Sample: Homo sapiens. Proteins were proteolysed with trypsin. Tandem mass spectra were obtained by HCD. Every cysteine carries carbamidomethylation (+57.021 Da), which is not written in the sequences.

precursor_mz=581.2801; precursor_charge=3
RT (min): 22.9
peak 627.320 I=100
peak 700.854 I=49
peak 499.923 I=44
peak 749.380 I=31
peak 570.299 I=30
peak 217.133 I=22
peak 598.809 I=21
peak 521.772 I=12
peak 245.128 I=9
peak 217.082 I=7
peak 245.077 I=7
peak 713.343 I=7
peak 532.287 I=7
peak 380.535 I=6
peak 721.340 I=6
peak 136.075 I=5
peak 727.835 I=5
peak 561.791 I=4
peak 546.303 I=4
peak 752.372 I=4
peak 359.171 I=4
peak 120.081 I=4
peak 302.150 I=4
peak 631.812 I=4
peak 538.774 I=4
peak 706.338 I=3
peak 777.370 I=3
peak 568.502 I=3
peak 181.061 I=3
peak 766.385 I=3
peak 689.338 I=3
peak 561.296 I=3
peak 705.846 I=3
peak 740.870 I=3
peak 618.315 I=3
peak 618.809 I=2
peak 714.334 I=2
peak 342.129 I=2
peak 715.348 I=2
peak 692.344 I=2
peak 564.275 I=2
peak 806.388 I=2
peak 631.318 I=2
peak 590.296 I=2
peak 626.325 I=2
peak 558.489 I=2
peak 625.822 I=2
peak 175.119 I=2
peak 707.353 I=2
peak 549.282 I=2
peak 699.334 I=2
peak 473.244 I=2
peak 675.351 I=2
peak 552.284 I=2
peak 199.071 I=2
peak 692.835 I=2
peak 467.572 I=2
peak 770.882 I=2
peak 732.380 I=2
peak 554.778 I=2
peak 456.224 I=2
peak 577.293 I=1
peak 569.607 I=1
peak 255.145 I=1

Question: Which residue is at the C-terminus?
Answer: R, that is, arginine.

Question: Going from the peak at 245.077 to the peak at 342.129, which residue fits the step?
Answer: The spacing comes out at 97.052. That corresponds to proline (P), residue mass 97.053.

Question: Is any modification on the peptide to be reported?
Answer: Reportable modification: yes; methylation on R15.

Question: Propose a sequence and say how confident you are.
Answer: DEPFGGPPGSGTPSR(+14.02)GGR
Confidence: 98%
Competing matches: none close

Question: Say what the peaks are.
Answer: F immonium at 120.08; y1+ at 175.12; a2+ at 217.08; internal-PF-CO at 217.13; b2+ at 245.08; internal-PF at 245.13; internal-PFG at 302.15; b3+ at 342.13; internal-PFGG at 359.17; internal-PFGGP at 456.22; y15+++ at 467.57; y10++ at 473.24; y16+++ at 499.92; y11++ at 521.77; y12-H2O++ at 561.30; y12-NH3++ at 561.79; y12++ at 570.30; y13-NH3++ at 590.30; y13++ at 598.81; y14-H2O++ at 618.32; y14-NH3++ at 618.81; y14++ at 627.32; y15-NH3++ at 692.34; y15++ at 700.85; y16-NH3++ at 740.87; y16++ at 749.38